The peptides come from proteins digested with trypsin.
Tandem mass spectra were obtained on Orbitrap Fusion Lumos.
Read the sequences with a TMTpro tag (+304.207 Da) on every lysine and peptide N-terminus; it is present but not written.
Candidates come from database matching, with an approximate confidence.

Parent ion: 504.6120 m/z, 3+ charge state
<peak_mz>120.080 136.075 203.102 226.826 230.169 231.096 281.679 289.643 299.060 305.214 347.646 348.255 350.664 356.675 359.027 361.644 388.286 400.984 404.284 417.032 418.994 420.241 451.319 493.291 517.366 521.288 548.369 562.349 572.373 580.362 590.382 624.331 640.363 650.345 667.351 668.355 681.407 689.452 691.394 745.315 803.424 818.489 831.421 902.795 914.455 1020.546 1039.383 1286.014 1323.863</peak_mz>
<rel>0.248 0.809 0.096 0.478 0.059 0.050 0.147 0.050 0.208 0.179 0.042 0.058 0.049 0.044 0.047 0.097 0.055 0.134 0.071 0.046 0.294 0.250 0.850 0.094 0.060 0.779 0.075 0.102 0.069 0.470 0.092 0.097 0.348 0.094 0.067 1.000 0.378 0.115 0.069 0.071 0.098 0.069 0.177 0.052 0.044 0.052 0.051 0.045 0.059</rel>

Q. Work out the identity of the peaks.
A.
m/z 120.080: imm F
m/z 136.075: imm Y
m/z 203.102: TE-CO internal
m/z 231.096: TE internal
m/z 281.679: y2-H2O^2+
m/z 305.214: cleaved tag
m/z 420.241: b1
m/z 451.319: y1
m/z 493.291: a2
m/z 521.288: b2
m/z 562.349: y2-H2O
m/z 580.362: y2
m/z 640.363: a3
m/z 650.345: b3-H2O
m/z 668.355: b3
m/z 681.407: y3
m/z 803.424: a4
m/z 831.421: b4
m/z 914.455: b5-H2O

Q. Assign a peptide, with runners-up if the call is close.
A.
  DTFYTEK - very strong

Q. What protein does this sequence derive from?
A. Potassium voltage-gated channel, shaker-related subfamily, beta member (Bd3502, Q6MHN8), residues 241 to 247.

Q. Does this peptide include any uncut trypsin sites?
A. Missed cleavages: none.

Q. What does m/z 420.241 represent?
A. Peak at m/z 420.241, assigned b1: the first residue (D), charge 1+.